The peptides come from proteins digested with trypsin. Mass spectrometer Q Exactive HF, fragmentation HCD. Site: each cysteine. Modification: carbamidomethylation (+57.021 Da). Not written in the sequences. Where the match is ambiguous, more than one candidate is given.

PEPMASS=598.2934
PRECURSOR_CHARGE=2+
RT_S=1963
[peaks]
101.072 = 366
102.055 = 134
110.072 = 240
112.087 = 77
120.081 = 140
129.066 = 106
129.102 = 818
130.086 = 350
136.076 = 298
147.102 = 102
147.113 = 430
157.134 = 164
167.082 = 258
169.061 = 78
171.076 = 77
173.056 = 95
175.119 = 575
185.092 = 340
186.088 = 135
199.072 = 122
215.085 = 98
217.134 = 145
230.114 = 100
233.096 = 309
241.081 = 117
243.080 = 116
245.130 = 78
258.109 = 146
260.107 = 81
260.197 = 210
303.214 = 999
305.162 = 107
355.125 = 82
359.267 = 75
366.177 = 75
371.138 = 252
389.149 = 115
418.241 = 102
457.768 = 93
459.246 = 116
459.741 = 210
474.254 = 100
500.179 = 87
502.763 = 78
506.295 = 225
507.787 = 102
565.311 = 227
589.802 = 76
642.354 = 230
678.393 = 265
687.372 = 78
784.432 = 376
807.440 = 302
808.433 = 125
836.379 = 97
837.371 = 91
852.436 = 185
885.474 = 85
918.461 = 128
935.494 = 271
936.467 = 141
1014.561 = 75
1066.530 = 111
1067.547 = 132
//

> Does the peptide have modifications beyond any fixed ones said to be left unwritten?
No, none to report.

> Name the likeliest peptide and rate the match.
1) EMQELFDKR	99%

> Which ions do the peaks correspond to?
Imm-Q at 101.072 | a1 at 102.055 | Imm-R-17 at 112.087 | Imm-F at 120.081 | y1 at 175.119 | a2 at 233.096 | b2-18 at 243.080 | y2 at 303.214 | b3-18 at 371.138 | b3 at 389.149 | y3 at 418.241 | y7-18^2 at 459.246 | y7-17^2 at 459.741 | b4-18 at 500.179 | y4 at 565.311 | y5 at 678.393 | y6 at 807.440 | y7-17 at 918.461 | y7 at 935.494 | y8 at 1066.530

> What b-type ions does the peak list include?
b3.

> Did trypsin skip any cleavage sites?
n = 1; after K8.